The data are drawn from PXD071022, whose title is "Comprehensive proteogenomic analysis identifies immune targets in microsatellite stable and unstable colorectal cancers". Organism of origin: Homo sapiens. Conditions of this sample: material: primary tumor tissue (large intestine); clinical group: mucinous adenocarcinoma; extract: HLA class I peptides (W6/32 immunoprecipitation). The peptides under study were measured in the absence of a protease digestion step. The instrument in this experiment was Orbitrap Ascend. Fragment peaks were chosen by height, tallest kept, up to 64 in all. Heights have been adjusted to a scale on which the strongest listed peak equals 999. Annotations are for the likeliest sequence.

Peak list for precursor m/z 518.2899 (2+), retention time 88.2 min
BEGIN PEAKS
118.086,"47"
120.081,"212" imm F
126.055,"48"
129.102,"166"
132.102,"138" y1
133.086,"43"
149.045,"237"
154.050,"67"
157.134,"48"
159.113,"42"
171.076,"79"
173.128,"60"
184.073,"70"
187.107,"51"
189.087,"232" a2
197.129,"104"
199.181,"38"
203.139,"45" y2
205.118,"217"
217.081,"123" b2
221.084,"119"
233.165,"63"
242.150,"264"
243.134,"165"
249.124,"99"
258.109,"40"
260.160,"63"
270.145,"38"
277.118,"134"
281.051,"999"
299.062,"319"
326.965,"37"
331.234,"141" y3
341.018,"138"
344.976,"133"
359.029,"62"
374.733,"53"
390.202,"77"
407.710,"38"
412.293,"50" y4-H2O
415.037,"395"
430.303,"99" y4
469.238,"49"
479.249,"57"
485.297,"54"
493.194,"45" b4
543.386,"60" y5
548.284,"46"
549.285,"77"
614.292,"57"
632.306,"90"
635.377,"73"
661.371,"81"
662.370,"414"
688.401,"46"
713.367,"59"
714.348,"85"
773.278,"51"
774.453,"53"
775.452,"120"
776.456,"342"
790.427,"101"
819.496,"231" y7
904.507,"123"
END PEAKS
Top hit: SEFEIVKAI, secure
PTMs: none
Mass error: +0.4 ppm
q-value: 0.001
Source protein: Alpha-centractin (ACTR1A, P61163)
Residues whose order the peaks leave open: S1-E2, F3-E4